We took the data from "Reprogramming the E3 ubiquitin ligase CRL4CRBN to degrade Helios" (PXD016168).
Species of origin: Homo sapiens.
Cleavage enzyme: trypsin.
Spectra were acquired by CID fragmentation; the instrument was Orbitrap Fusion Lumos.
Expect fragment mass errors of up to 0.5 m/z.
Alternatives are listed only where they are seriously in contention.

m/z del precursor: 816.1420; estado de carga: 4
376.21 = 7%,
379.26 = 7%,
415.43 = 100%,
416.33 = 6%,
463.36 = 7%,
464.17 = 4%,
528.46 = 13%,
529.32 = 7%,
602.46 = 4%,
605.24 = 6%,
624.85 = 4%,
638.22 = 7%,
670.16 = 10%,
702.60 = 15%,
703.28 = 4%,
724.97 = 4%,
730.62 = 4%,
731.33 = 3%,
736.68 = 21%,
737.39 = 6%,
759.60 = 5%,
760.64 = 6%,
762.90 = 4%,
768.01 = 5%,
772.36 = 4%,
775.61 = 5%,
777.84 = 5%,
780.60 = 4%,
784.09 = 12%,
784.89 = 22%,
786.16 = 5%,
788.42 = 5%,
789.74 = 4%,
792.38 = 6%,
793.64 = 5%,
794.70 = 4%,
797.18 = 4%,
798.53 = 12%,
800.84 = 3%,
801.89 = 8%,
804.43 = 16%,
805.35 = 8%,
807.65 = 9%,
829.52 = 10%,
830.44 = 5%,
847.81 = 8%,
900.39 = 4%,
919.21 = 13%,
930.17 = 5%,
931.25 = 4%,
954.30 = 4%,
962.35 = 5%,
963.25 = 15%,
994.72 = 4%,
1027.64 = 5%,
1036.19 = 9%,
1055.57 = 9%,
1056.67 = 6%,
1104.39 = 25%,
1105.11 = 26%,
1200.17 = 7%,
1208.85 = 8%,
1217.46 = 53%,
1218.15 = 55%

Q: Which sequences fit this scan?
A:
#1 (+229.16)-RPAC(+57.02)DPEPGESGSSSDEGC(+57.02)TVVRPEK(+229.16) - 99%

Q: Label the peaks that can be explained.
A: 376.21 y1; 602.46 y3; 1218.15 y8; 702.60 y10^2+; 919.21 y15^2+; 1104.39 y19^2+; 736.68 y19^3+; 1217.46 y21^2+; 829.52 b5; 415.43 b5^2+; 528.46 b7^2+; 670.16 b10^2+; 930.17 b16^2+; 994.72 b17^2+; 1055.57 b7 or y18^2+; 830.44 b5 13C

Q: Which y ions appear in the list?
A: y1, y3, y8, y10, y15, y19 and y21.

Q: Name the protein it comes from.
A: E3 ubiquitin-protein ligase RNF113A (RNF113A, O15541), residues 33 to 58.

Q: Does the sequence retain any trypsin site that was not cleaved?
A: No.